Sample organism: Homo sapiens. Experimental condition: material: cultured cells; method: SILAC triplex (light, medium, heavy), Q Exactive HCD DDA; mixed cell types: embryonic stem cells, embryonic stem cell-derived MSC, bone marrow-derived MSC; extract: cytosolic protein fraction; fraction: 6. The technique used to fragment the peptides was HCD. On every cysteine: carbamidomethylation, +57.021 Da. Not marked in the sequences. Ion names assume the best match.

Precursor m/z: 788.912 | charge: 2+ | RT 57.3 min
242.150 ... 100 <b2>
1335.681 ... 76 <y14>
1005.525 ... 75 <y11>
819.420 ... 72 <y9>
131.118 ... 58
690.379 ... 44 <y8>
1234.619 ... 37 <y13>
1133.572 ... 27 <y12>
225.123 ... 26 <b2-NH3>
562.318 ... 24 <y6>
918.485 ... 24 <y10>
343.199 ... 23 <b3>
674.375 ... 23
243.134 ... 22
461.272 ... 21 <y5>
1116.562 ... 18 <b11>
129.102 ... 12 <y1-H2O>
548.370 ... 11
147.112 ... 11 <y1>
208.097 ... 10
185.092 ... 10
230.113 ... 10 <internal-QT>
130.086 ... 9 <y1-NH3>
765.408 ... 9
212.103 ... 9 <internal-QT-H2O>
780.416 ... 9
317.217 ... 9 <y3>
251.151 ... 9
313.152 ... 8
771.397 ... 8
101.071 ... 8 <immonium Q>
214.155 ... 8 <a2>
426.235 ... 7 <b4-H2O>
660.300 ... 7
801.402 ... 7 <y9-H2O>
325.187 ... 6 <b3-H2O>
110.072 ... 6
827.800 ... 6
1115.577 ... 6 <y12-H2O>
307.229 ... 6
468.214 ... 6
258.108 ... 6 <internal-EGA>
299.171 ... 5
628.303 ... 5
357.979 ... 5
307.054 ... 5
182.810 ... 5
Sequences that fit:
1. LQTTQSVEGATGSAVK, probability 0.99
Modified residues: none | Explained intensity: 74% | Cleavages seen: 11 of 15 | Measured neutral mass: 1575.809 Da